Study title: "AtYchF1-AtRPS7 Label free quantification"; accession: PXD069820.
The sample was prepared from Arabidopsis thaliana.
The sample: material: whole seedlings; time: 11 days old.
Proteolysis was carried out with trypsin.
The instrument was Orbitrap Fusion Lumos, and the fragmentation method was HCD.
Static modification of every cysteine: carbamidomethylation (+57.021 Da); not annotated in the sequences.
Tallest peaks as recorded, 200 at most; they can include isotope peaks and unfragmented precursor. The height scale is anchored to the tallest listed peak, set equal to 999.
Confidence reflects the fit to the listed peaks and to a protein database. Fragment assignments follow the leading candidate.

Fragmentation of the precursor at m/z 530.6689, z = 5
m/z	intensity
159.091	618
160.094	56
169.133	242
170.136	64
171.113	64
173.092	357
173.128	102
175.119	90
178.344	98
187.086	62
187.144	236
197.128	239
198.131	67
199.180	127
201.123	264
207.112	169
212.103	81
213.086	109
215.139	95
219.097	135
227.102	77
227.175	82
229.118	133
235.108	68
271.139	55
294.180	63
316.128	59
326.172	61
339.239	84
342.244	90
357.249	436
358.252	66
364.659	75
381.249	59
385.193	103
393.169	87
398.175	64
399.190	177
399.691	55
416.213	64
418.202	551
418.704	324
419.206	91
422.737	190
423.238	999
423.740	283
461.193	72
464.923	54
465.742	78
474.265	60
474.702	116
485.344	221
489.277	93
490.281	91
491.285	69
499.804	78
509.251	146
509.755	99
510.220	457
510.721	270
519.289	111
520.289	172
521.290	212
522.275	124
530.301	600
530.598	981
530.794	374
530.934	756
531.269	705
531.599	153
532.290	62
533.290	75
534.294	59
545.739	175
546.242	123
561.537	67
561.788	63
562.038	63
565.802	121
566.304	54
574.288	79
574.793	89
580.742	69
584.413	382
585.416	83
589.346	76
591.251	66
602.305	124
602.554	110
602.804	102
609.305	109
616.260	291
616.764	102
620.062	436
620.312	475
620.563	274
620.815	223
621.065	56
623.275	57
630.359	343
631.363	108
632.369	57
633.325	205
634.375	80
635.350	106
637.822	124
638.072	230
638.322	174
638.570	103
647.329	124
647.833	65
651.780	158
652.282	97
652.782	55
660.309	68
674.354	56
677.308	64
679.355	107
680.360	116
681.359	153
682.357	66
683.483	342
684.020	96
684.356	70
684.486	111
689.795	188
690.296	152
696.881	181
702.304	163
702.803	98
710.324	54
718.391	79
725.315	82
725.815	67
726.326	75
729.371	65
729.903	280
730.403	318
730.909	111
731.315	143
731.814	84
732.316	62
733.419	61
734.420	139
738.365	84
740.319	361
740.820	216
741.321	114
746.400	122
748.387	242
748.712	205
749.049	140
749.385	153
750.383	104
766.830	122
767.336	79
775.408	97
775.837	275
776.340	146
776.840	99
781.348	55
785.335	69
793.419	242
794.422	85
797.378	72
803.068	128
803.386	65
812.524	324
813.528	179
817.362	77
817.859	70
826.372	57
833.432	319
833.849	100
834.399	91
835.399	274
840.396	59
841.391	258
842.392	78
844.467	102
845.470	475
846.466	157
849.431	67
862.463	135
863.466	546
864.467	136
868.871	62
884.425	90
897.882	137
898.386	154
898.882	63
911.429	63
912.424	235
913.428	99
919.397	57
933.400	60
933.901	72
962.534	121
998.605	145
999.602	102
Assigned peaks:
mz,ion
159.091,imm. W
160.094,imm. W M+1
173.092,b2
339.239,y3-H2O
342.244,y6(2+)
357.249,y3
358.252,y3 M+1
485.344,y4
499.804,y8(2+)
584.413,y5
585.416,y5 M+1
683.483,y6
684.486,y6 M+1
702.304,b13(2+)
702.803,b13(2+) M+1
729.371,y18(3+)
729.903,y12(2+)
730.403,y12(2+) M+1
730.909,y12(2+) M+2
766.830,b14-H2O(2+)
767.336,b14-H2O(2+) M+1
775.837,b14(2+)
776.340,b14(2+) M+1
776.840,b14(2+) M+2
797.378,b21(3+)
812.524,y7
813.528,y7 M+1
817.362,b15-H2O(2+)
817.859,b15-H2O(2+) M+1
919.397,b16(2+)
998.605,y8
999.602,y8 M+1
Sequences that fit: {"TAAYGHFGRDDPDFTWEVVKPLK": 0.99}
Modifications: none; Precursor error: +2.2 ppm; Explained intensity: 18%; Bonds covered: 12 of 22; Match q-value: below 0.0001; Neutral mass: 2648.308 Da; Order not shown by the fragments: T1-A2, A3-G5, H6-D11, P12-D13, L22-K23